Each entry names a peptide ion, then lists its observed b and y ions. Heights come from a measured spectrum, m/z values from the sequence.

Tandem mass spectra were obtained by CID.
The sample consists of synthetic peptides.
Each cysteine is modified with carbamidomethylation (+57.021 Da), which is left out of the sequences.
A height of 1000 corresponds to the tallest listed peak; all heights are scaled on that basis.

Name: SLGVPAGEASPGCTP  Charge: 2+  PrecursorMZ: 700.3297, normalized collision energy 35
{1043.446, 1000} y11
{869.436, 674} b10
{531.223, 639} y5
{782.404, 565} b9
{618.255, 533} y6
{357.213, 369} b4
{1284.589, 304} b14
{689.292, 178} y7
{1183.541, 159} b13
{711.367, 106} b8
{258.145, 86} b3
{818.335, 74} y8
{582.325, 68} b7
{525.303, 58} b6
{875.356, 55} y9
{217.118, 39} y2
{434.170, 19} y4
{454.266, 17} b5
{1023.511, 15} b12
{377.149, 14} y3
{946.393, 13} y10
{201.123, 12} b2
{966.489, 11} b11
{1142.515, 6} y12
{1199.536, 3} y13

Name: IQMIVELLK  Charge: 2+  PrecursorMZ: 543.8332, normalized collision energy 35
{845.516, 1000} y7
{242.150, 362} b2
{714.385, 233} b6
{714.476, 233} y6
{601.392, 142} y5
{373.190, 122} b3
{373.281, 122} y3
{487.291, 72} y8^2
{502.324, 65} y4
{486.274, 45} b4
{973.575, 29} y8
{940.554, 22} b8
{585.343, 19} b5
{827.470, 17} b7
{260.197, 14} y2
{423.262, 6} y7^2
{357.742, 2} y6^2
{301.200, 1} y5^2

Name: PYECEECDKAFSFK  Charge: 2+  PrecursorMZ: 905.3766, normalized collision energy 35
{1083.339, 1000} b8
{727.414, 998} y6
{775.319, 890} y12^2
{1131.514, 669} y9
{1002.471, 628} y8
{1429.540, 609} b11
{1420.587, 608} y11
{856.850, 534} y13^2
{599.319, 517} y5
{1260.557, 426} y10
{710.797, 398} y11^2
{381.213, 386} y3
{808.282, 385} b6
{1282.471, 375} b10
{528.282, 370} y4
{390.166, 322} b3
{1549.630, 315} y12
{1211.434, 306} b9
{842.441, 301} y7
{1516.572, 276} b12
{679.239, 268} b5
{550.197, 173} b4
{968.312, 151} b7
{1663.640, 127} b13
{832.324, 118} b13^2
{294.181, 103} y2
{715.274, 82} b11^2
{261.123, 64} b2
{758.790, 57} b12^2
{1712.693, 35} y13
{630.782, 30} y10^2
{641.739, 30} b10^2
{566.261, 23} y9^2
{606.221, 17} b9^2

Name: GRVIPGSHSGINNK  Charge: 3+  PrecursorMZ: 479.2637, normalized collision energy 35
{632.336, 1000} y6
{402.727, 644} b8^2
{667.389, 599} b7
{588.318, 487} b12^2
{446.243, 483} b9^2
{545.304, 481} y5
{426.282, 404} b4
{385.201, 292} y7^2
{531.296, 266} b11^2
{580.357, 260} b6
{505.754, 207} y10^2
{457.228, 108} y9^2
{375.199, 85} y3
{428.717, 71} y8^2
{804.448, 60} b8
{261.156, 58} y2
{769.395, 55} y7
{562.296, 53} y11^2
{334.198, 53} b7^2
{488.283, 53} y4
{214.130, 49} b2
{313.198, 39} b3
{262.171, 35} b5^2
{611.831, 32} y12^2
{147.113, 30} y1
{523.335, 20} b5
{913.449, 18} y9
{1010.501, 13} y10
{213.645, 13} b4^2
{891.480, 11} b9
{856.427, 10} y8
{689.881, 9} y13^2
{316.672, 7} y6^2
{474.754, 7} b10^2
{1061.585, 6} b11
{157.103, 5} b3^2
{948.501, 5} b10
{188.103, 1} y3^2
{273.156, 1} y5^2

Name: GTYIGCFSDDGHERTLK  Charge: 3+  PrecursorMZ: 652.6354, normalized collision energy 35
{761.341, 1000} y13^2
{817.883, 461} y14^2
{899.415, 280} y15^2
{732.830, 118} y12^2
{646.388, 49} y5
{322.140, 45} b3
{435.224, 43} b4
{478.251, 34} y8^2
{840.469, 31} y7
{420.738, 31} y7^2
{579.281, 29} y10^2
{905.397, 25} b16^2
{535.765, 11} y9^2
{517.346, 11} y4
{799.344, 10} b7
{492.245, 10} b5
{720.280, 9} b13^2
{783.447, 8} y6
{848.855, 6} b15^2
{798.331, 6} b14^2
{955.496, 5} y8
{1001.403, 5} b9
{392.227, 5} y6^2
{361.245, 4} y3
{1116.430, 4} b10
{949.939, 3} y16^2
{1157.555, 3} y10
{259.176, 3} y4^2
{260.197, 2} y2
{1070.522, 2} y9
{1173.452, 1} b11
{1310.511, 1} b12
{181.126, 1} y3^2

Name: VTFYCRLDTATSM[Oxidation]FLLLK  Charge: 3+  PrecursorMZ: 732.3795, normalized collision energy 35
{998.008, 1000} y16^2
{968.471, 477} b16^2
{968.549, 477} y8
{1025.013, 328} b17^2
{708.335, 313} b12^2
{924.473, 236} y15^2
{842.942, 229} y14^2
{867.501, 189} y7
{633.433, 180} y5
{911.929, 171} b15^2
{780.469, 166} y6
{1055.498, 145} b8
{1039.586, 133} y9
{762.926, 120} y13^2
{528.253, 117} b8^2
{578.776, 110} b9^2
{781.853, 107} b13^2
{520.296, 101} y9^2
{570.820, 98} y10^2
{671.286, 89} b5
{628.334, 84} y11^2
{484.778, 84} y8^2
{940.471, 83} b7
{486.365, 82} y4
{614.295, 80} b10^2
{827.387, 79} b6
{511.255, 77} b4
{373.281, 69} y3
{1140.633, 52} y10
{260.197, 50} y2
{1156.546, 46} b9
{414.197, 43} b6^2
{434.254, 39} y7^2
{1227.583, 35} b10
{348.192, 26} b3
{1255.660, 17} y11
{317.220, 7} y5^2
{1328.630, 6} b11
{1368.744, 4} y12
{1415.662, 2} b12

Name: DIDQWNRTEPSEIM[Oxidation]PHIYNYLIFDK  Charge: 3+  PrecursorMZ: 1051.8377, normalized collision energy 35
{1422.742, 1000} y11
{1158.517, 882} b9
{1373.152, 871} b22^2
{998.498, 684} y16^2
{1316.610, 683} b21^2
{711.874, 678} y11^2
{1075.546, 601} y8
{1504.200, 570} b24^2
{1260.068, 458} b20^2
{1188.630, 399} y9
{1731.764, 388} b14
{1471.645, 386} b12
{983.442, 309} b16^2
{841.934, 266} y13^2
{409.208, 237} y3
{1584.729, 230} b13
{1341.655, 228} y21^2
{1039.984, 219} b17^2
{1178.537, 217} b19^2
{663.348, 205} y10^2
{1446.687, 199} b23^2
{1342.602, 192} b11
{522.292, 160} y4
{912.483, 152} y7
{1325.689, 149} y10
{1029.475, 141} b8
{792.868, 140} b13^2
{785.392, 140} y12^2
{866.386, 132} b14^2
{928.427, 131} b7
{736.326, 128} b12^2
{1121.515, 123} b18^2
{798.440, 123} y6
{1569.777, 110} y12
{1113.543, 103} y18^2
{1405.684, 68} y22^2
{635.376, 67} y5
{914.912, 46} b15^2
{949.971, 46} y15^2
{1248.615, 45} y20^2
{906.455, 44} y14^2
{671.805, 44} b11^2
{772.326, 37} b6
{1191.594, 28} y19^2
{628.289, 28} b10^2
{658.283, 27} b5
{1682.861, 25} y13
{472.204, 23} b4
{1255.570, 22} b10
{538.277, 18} y8^2
{579.762, 14} b9^2
{1828.817, 13} b15
{1463.197, 9} y23^2
{1519.740, 8} y24^2
{318.192, 7} y5^2
{515.241, 6} b8^2
{1898.936, 6} y15
{344.145, 5} b3
{1965.876, 3} b16
{1995.988, 2} y16

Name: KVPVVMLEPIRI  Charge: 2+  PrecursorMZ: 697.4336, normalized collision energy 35
{1166.697, 1000} y10
{583.852, 882} y10^2
{633.386, 332} y11^2
{871.507, 302} y7
{970.575, 299} y8
{498.340, 262} y4
{627.382, 220} y5
{740.466, 204} y6
{631.886, 150} b11^2
{896.527, 98} b8
{767.485, 61} b7
{1265.765, 58} y11
{228.171, 56} b2
{654.401, 54} b6
{1069.644, 44} y9
{523.360, 34} b5
{288.203, 17} y2
{424.292, 14} b4
{1106.664, 11} b10
{485.791, 9} y8^2
{535.326, 7} y9^2
{401.287, 7} y3
{553.836, 5} b10^2
{497.294, 5} b9^2
{993.580, 4} b9
{1262.765, 4} b11
{436.257, 3} y7^2
{325.223, 3} b3
{370.737, 2} y6^2
{384.246, 2} b7^2